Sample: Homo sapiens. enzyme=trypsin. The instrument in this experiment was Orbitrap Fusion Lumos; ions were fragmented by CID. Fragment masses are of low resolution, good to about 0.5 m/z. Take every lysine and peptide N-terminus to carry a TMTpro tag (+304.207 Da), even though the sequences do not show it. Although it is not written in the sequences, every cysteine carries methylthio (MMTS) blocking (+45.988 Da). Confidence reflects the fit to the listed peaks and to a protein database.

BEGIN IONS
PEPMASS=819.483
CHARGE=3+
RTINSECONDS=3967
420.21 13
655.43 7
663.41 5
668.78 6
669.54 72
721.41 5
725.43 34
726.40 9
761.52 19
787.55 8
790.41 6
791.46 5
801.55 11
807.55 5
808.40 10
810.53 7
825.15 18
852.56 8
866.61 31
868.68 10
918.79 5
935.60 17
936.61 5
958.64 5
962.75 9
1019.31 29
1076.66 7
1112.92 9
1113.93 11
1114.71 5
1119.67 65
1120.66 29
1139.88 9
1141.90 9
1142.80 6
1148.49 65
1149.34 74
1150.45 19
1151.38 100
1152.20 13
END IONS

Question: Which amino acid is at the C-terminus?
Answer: R (arginine).

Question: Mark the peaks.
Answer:
ion	m/z
y7	725.43
y9	935.60
y11	1119.67
y13 2+	825.15
y14 2+	868.68
y16 2+	962.75
y17 2+	1019.31
b1	420.21
b4	721.41
b5	808.40
b7 2+	669.54
b9 2+	761.52
b11 2+	866.61
b13 2+	958.64
b17 2+	1141.90
b5-H2O	790.41
y7 isotope	726.40
y9 isotope	936.61
y11 isotope	1120.66

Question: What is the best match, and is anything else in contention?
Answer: DLSTSPKPSPIPSPVLGR (confident, 99%)

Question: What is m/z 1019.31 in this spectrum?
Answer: You are looking at y17 2+ at m/z 1019.31, which corresponds to the last 17 residues (LSTSPKPSPIPSPVLGR), charge 2+.

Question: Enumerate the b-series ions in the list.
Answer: b1, b4, b5, b7, b9, b11, b13 and b17.